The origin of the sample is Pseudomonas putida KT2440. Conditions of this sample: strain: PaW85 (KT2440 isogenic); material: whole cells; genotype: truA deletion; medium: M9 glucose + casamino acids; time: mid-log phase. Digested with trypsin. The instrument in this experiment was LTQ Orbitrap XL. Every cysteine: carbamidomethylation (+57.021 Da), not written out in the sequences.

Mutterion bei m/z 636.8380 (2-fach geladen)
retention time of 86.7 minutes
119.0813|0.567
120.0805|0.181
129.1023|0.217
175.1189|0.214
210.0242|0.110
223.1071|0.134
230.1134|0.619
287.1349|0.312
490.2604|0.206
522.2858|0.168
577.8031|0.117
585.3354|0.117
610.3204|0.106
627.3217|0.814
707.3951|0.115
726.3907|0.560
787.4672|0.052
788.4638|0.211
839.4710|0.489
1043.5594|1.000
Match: TQGFLVHSVER
Chance of being right: 99%
Mods: none; Theoretical neutral mass: 1271.6622 Da; Precursor mass error: -0.6 ppm; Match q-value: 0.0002; Protein's organism: Pseudomonas putida
What each peak is:
Imm-F: 120.0805
y1: 175.1189
b2: 230.1134
b3: 287.1349
y4: 490.2604
y9++: 522.2858
y10-NH3++: 577.8031
y5: 627.3217
y6: 726.3907
y7: 839.4710
y9: 1043.5594